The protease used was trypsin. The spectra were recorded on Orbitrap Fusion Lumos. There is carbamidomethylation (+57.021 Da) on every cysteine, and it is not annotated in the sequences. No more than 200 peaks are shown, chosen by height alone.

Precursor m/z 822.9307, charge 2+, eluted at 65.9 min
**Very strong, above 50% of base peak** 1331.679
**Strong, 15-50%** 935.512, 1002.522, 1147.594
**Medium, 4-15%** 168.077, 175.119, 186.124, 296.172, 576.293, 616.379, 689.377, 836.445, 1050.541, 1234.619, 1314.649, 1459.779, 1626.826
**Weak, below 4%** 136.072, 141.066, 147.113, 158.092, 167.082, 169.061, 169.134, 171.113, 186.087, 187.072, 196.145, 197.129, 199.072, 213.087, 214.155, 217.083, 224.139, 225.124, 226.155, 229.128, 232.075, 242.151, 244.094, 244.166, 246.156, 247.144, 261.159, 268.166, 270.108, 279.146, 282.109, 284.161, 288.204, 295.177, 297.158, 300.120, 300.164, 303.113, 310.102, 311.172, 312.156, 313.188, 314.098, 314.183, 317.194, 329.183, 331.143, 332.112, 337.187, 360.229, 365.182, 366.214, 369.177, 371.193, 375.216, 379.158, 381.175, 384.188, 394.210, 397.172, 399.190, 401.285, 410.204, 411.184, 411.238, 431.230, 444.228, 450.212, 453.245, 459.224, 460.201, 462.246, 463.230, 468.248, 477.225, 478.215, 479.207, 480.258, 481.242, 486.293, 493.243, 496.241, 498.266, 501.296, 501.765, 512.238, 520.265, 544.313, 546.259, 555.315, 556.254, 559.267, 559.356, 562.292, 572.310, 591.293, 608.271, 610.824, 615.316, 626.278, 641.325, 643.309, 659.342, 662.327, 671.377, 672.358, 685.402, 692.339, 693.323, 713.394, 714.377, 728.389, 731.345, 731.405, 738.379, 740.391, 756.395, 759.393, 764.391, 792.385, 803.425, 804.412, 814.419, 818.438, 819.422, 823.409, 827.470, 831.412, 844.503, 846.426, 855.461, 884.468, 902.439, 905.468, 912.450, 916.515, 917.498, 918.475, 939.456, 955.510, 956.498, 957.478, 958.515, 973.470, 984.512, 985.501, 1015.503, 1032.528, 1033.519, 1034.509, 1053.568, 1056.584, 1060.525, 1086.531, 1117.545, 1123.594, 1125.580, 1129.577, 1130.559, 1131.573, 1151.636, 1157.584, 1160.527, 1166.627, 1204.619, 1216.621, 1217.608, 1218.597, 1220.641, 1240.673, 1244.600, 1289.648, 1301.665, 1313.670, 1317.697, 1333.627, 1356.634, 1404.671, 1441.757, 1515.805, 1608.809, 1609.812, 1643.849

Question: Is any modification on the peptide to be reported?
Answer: No, nothing to report.

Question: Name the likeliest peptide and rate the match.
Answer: QGKPSPDVFLVCAAR
Confidence in the match: near certain, 99%

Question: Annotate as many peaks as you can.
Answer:
158.092	a2
168.077	b2-H2O
169.061	b2-NH3
175.119	y1
186.087	b2
186.124	internal GK
213.087	internal PD
226.155	internal KP
229.128	y2-NH3
232.075	internal CA
246.156	y2
247.144	internal VF
261.159	internal FL
282.109	internal SPD-H2O
295.177	internal KPS-H2O
296.172	b3-H2O
297.158	b3-NH3
300.120	internal SPD
300.164	y3-NH3
303.113	internal CAA
312.156	internal PDV
313.188	internal KPS
314.183	b3
317.194	y3
331.143	internal VCA
360.229	internal VFL
394.210	b4-NH3
397.172	internal PSPD
399.190	internal SPDV
411.238	b4
444.228	internal LVCA
459.224	internal PDVF
460.201	y4-NH3
477.225	y4
480.258	b5-H2O
481.242	b5-NH3
496.241	internal PSPDV
498.266	b5
559.267	y5-NH3
572.310	internal PDVFL
576.293	y5
643.309	internal PSPDVF
671.377	internal PDVFLV
689.377	y6
692.339	b7-H2O
693.323	b7-NH3
792.385	b8-NH3
814.419	prec-NH3^2+
819.422	y7-NH3
836.445	y7
935.512	y8
939.456	b9-NH3
1032.528	y9-H2O
1033.519	y9-NH3
1050.541	y9
1129.577	y10-H2O
1130.559	y10-NH3
1147.594	y10
1216.621	y11-H2O
1217.608	y11-NH3
1234.619	y11
1313.670	y12-H2O
1314.649	y12-NH3
1331.679	y12
1441.757	y13-H2O
1459.779	y13

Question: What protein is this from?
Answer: Pseudouridine-5'-phosphatase (g.14114, A0A1B6G3U6, Cuerna arida), residues 41 to 55.

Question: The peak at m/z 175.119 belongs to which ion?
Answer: You are looking at y1 at m/z 175.119, which corresponds to the last residue (R), charge 1+.